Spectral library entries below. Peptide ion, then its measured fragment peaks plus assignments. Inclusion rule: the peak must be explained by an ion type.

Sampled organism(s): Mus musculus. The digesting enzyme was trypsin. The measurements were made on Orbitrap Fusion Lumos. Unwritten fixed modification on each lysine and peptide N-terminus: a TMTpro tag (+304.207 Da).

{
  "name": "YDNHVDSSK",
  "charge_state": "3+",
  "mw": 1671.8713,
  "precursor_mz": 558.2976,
  "peaks": [[110.071, 0.74, "immonium H"], [111.073, 0.04, "immonium H+i"], [237.134, 0.02, "internal HV"], [252.109, 0.06, "internal NH"], [305.214, 0.10, "intact tag"], [420.241, 0.02, "y(5)^2"], [451.320, 0.17, "y(1)"], [468.278, 0.05, "b(1)"], [516.241, 0.03, "b(6)-NH3^2"], [538.352, 0.13, "y(2)"], [583.305, 0.29, "b(2)"], [625.384, 0.25, "y(3)"], [669.350, 0.07, "a(3)"], [697.348, 1.00, "b(3)"], [740.410, 0.55, "y(4)"], [806.412, 0.28, "a(4)"], [816.394, 0.03, "b(4)-H2O"], [817.380, 0.04, "b(4)-NH3"], [834.406, 0.37, "b(4)"], [839.479, 0.16, "y(5)"], [933.477, 0.03, "b(5)"], [1048.502, 0.09, "b(6)"]]
}
ID confidence: 99%

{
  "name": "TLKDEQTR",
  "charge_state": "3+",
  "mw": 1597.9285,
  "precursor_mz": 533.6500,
  "peaks": [[112.087, 0.07, "immonium R-NH3"], [158.092, 0.18, "y(1)-NH3"], [175.119, 0.70, "y(1)"], [259.140, 0.17, "y(2)-NH3"], [276.167, 0.11, "y(2)"], [305.214, 0.16, "intact tag"], [404.225, 0.48, "y(3)"], [406.262, 0.31, "b(1)"], [515.257, 0.11, "y(4)-H2O"], [519.347, 0.14, "b(2)"], [631.268, 0.07, "y(5)-NH3"], [648.295, 0.20, "y(5)"], [923.654, 0.06, "a(3)"], [951.648, 0.34, "b(3)"], [1066.675, 1.00, "b(4)"], [1080.594, 0.10, "y(6)"], [1167.724, 0.09, "a(5)"], [1193.680, 0.12, "y(7)"], [1195.717, 0.52, "b(5)"], [1323.775, 0.31, "b(6)"]]
}
ID confidence: 99%

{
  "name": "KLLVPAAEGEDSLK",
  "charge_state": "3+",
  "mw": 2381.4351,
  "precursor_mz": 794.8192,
  "peaks": [[240.134, 0.07, "internal PAA"], [305.214, 0.41, "intact tag"], [369.262, 0.09, "b(1)^2"], [451.320, 0.96, "y(1)"], [564.404, 0.19, "y(2)"], [615.926, 0.09, "b(6)^2"], [737.518, 0.09, "b(1)"], [766.462, 0.14, "y(4)"], [850.601, 0.35, "b(2)"], [866.507, 0.07, "b(11)^2"], [952.526, 0.24, "y(6)"], [963.685, 1.00, "b(3)"], [1062.753, 1.00, "b(4)"], [1081.569, 0.08, "y(7)"], [1152.600, 0.10, "y(8)"], [1301.868, 0.39, "b(7)"], [1320.695, 0.47, "y(10)"]]
}
ID confidence: 99%